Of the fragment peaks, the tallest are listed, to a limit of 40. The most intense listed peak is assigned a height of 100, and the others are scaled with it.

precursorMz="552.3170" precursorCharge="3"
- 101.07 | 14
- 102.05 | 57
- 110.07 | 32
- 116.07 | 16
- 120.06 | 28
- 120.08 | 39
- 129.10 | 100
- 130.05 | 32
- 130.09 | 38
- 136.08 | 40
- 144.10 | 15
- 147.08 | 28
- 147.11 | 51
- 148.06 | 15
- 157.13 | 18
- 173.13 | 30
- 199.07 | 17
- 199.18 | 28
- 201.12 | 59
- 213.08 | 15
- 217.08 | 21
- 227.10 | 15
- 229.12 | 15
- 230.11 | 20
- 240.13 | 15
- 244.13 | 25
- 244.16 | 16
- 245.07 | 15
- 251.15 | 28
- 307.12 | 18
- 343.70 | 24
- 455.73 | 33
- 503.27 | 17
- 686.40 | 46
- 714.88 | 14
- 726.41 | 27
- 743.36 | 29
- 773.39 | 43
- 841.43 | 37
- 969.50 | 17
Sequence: LILRDDDKPETVLK - 90%
Mods: none; Intensity explained: 37%; Cleavages seen: 5 of 13; Source protein: Adenylate kinase (adk, A0ABX6JBR7); Species: Blautia producta; Observed mass: 1653.929 Da; Residues whose order the peaks leave open: L3-D6, P9-L13
Labelled peaks: y1 +K = 147.11; y6 = 686.40; y6^2+ = 343.70; y12^2+ = 714.88; b6 = 726.41; b7 +D = 841.43; y1-H2O = 129.10; y1-NH3 = 130.09; a2 = 199.18; imm(E) = 102.05

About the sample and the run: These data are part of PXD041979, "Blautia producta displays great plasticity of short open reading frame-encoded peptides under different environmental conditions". Source species: Blautia producta ATCC 27340 = DSM 2950. Experimental condition: strain: DSM 2950; genome: CP039126; material: cells; time: exponential phase; medium: YCFA; extract: low-molecular-weight fraction, basic depletion (ACN/TEAB). The protease here was trypsin. Spectra were acquired by HCD fragmentation.